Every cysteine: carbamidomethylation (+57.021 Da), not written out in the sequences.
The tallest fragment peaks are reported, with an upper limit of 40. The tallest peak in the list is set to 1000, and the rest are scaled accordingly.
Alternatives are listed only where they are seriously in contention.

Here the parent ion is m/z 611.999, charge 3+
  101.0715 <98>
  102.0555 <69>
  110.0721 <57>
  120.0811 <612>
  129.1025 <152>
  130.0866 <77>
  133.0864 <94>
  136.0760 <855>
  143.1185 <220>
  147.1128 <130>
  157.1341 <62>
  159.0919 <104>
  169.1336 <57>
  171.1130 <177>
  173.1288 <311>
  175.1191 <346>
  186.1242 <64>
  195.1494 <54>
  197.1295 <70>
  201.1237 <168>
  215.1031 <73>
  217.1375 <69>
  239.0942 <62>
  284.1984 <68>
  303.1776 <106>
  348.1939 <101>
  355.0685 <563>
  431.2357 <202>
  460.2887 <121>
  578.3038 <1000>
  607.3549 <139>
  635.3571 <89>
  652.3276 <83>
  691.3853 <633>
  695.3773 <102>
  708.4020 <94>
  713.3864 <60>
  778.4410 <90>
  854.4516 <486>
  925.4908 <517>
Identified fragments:
y4: 578.30
Y immonium: 136.08
y5: 691.39
F immonium: 120.08
y7: 925.49
y6: 854.45
y1: 175.12
a2: 143.12
y3: 431.24
b2: 171.11
y2: 303.18
b7-H2O: 695.38
int AYL: 348.19
Q immonium: 101.07
int PV: 197.13
b3: 284.20
b7: 713.39
int PV-CO: 169.13
Top hit: VAIIDNSPVAYLFQQR, probability 0.99
Mods: none | Chemical formula: C84H132N22O24 | Theoretical neutral mass: 1832.9785 Da | Share of listed intensity explained: 68% | Bond coverage: 10 of 15 | Protein: FCP1 homology domain-containing protein (Tb03.30P12.1170, Q57ZA0) | Position in protein: 350-365

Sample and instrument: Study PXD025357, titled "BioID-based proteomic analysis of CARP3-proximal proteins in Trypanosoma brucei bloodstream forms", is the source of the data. Taxon: Trypanosoma brucei. Experimental condition: material: cells; time: bloodstream form. For digestion, trypsin was used. Data were collected on Q Exactive. Processing: isotope clusters collapsed and converted to charge 1; other peaks left as measured.